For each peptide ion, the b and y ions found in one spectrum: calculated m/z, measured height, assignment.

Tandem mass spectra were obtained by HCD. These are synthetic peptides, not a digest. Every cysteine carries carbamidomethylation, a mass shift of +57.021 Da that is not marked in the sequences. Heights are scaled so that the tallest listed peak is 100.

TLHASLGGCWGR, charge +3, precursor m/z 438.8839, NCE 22
175.119 4 y1+
209.614 6 y3++
215.139 1 b2+
232.140 29 y2+
255.637 1 b5++
289.629 28 y4++
312.179 1 b6++
318.140 15 y5++
340.690 3 b7++
346.650 16 y6++
352.198 4 b3+
369.201 4 b8++
403.192 3 y7++
418.220 100 y3+
423.235 5 b4+
449.216 6 b9++
510.267 17 b5+
550.756 5 y10++
578.250 24 y4+
623.351 11 b6+
635.272 22 y5+
680.373 21 b7+
692.293 32 y6+
737.394 22 b8+
897.425 9 b9+

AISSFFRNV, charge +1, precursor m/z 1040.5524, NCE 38
185.128 100 b2+
232.129 9 y2+
272.160 28 b3+
359.193 17 b4+
388.230 14 y3+
506.261 10 b5+
535.299 15 y4+
682.367 13 y5+
809.430 42 b7+
923.473 20 b8+

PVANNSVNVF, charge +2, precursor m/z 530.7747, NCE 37
166.086 100 y1+
197.128 23 b2+
265.155 12 y2+
268.166 18 b3+
382.208 22 b4+
496.251 19 b5+
583.283 21 b6+
682.352 8 b7+
796.395 13 b8+

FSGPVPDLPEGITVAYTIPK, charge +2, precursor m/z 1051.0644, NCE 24
147.113 3 y1+
244.166 49 y2+
292.129 3 b3+
357.250 6 y3+
389.182 4 b4+
458.297 7 y4+
488.250 86 b5+
621.361 6 y5+
692.398 12 y6+
700.330 12 b7+
791.466 3 y7+
807.443 59 y15++
813.414 49 b8+
892.514 10 y8+
905.503 12 y17++
934.014 29 y18++
977.530 5 y19++
1039.510 4 b10+
1062.619 7 y10+
1191.662 2 y11+
1209.615 4 b12+
1288.715 78 y12+
1401.799 14 y13+
1409.731 3 b14+
1516.826 3 y14+
1613.879 100 y15+
1857.963 3 b18+

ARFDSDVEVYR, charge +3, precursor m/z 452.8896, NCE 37
169.595 1 y2++
175.119 36 y1+
188.111 1 b3++
219.129 1 y3++
228.146 8 b2+
245.624 1 b4++
289.140 1 b5++
333.184 1 y5++
338.182 31 y2+
346.654 1 b6++
375.214 3 b3+
437.251 47 y3+
490.241 28 b4+
566.293 57 y4+
577.273 11 b5+
665.362 8 y5+
692.300 100 b6+
780.389 1 y6+
791.368 5 b7+
920.411 3 b8+

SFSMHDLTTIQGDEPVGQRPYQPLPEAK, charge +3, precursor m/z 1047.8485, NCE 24
218.150 19 y2+
444.245 98 y4+
590.239 32 b5+
654.382 19 y6+
705.266 41 b6+
790.433 54 y14++
818.350 42 b7+
854.954 89 y15++
919.398 20 b8+
1005.008 53 y18++
1112.074 54 y20++
1133.530 17 b10+
1162.598 84 y21++
1219.140 53 y22++
1244.582 54 b22++
1276.653 100 y23++
1345.183 17 y24++
1349.650 62 b24++
1433.637 21 b13+